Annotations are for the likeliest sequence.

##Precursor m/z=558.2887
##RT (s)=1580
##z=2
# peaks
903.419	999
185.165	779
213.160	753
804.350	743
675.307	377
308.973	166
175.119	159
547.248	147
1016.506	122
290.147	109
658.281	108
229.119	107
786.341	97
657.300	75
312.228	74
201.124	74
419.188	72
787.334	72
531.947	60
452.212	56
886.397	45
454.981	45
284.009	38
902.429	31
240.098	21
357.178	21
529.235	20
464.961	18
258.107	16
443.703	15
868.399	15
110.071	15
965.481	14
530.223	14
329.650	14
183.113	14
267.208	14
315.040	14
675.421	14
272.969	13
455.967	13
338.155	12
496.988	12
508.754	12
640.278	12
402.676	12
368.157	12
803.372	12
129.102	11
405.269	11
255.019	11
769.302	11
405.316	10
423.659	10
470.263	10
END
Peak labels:
  175.119 y1+
  185.165 a2+
  201.124 int(VE-CO)
  213.160 b2+
  229.119 int(VE)
  240.098 int(EQ-H2O)
  258.107 int(EQ)
  290.147 y2+
  312.228 b3+
  338.155 y5++
  357.178 int(VEQ)
  402.676 y6++
  419.188 y3+
  443.703 y7-NH3++
  452.212 y7++
  470.263 int(LVEQ)
  508.754 y8++
  529.235 y4-H2O+
  530.223 y4-NH3+
  547.248 y4+
  657.300 y5-H2O+
  658.281 y5-NH3+
  675.307 y5+
  786.341 y6-H2O+
  804.350 y6+
  886.397 y7-NH3+
  903.419 y7+
  1016.506 y8+
Leading candidate: VLVEQQQ[+0.9840]DR
Conf.: 0.98
Modifications: deamidation on Q7
Molecular formula: C46H78N14O18
Monoisotopic mass: 1114.5619 Da
Mass error: +0.9 ppm
Bonds covered: 8 of 8
Protein match: Protein DDI1 homolog 2 (DDI2, Q5TDH0)
Location: 174-182
Species: Homo sapiens
Measured neutral mass: 1114.563 Da
Order taken from the database: none

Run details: The analysed material came from Homo sapiens. The digest was prepared with trypsin. The method of fragmentation was HCD.